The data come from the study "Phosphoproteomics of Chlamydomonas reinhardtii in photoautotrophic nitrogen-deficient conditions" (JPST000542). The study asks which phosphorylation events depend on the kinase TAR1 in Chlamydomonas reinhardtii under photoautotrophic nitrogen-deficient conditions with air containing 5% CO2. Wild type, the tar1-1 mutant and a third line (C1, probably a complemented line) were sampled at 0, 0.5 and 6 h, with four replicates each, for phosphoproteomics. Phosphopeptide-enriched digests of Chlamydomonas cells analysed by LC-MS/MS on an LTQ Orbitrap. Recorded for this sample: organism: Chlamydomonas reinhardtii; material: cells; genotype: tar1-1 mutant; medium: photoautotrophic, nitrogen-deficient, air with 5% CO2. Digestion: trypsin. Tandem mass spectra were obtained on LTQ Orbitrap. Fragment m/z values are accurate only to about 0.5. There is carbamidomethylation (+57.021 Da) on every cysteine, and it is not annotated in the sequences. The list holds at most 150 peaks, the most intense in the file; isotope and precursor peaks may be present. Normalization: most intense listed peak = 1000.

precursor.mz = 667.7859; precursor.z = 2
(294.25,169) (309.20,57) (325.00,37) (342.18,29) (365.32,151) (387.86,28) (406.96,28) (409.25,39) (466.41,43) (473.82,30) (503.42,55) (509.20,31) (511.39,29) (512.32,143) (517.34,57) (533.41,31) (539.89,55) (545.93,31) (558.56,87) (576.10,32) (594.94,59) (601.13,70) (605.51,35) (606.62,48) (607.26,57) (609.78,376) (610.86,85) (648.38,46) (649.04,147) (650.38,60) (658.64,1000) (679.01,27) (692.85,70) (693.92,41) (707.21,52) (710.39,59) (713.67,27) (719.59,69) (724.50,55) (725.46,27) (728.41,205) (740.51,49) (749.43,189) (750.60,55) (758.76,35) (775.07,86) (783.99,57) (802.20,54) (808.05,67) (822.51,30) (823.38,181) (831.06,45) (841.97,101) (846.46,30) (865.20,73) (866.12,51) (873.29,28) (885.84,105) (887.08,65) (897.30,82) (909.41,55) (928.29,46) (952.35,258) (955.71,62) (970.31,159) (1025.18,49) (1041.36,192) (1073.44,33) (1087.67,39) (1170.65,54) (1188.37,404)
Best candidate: [Gln->pyro-Glu]-QQS[Phospho]SIDTFAFK (0.90); [Gln->pyro-Glu]-QQSS[Phospho]IDTFAFK (0.05)
The site of the modification is ambiguous.
Formula: C57H84N13O22P
Monoisotopic mass: 1333.5591 Da
Precursor mass error: -1.4 ppm
Intensity explained: 47%
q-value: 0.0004
Observed mass: 1333.557 Da
Order taken from the database: Q1-I5, D6-T7
Annotated peaks for the first candidate: 294.25: y2 | 309.20: b3-H3PO4 | 365.32: y3 | 509.20: b5-H3PO4 | 512.32: y4 | 607.26: b5 | 658.64: p-H2O^2 | 710.39: y6-H2O | 728.41: y6 | 823.38: b7 | 952.35: b8-H2O | 970.31: b8 | 1041.36: b9 | 1188.37: b10